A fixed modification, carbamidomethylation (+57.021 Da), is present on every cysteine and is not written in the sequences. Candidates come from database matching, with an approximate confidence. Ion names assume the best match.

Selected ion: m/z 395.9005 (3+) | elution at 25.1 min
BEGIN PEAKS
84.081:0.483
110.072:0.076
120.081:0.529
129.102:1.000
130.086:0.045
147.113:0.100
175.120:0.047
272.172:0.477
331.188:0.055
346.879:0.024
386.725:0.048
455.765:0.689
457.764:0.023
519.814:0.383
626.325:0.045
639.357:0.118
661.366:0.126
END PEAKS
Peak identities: 175.12: y1; 272.17: y2; 626.33: y6; 455.77: y8^2+; 519.81: y9^2+; 346.88: y9^3+; 457.76: b8^2+; 84.08: immonium K-NH3; 120.08: immonium F
Candidate: FKKRPAGEPR
Match confidence: confident, 98%
Mass error: +1.6 ppm; Backbone bonds with an ion: 5 of 9; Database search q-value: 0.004; Taxon: Pseudomonas putida; Order taken from the database: K3-R4, P5-E8

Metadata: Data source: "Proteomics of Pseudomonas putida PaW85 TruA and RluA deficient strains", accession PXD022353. Sample: Pseudomonas putida KT2440. Conditions of this sample: strain: PaW85 (KT2440 isogenic); material: whole cells; genotype: wild type; medium: M9 glucose + casamino acids; time: mid-log phase. Digestion was done with trypsin. Analysis was carried out on LTQ Orbitrap XL.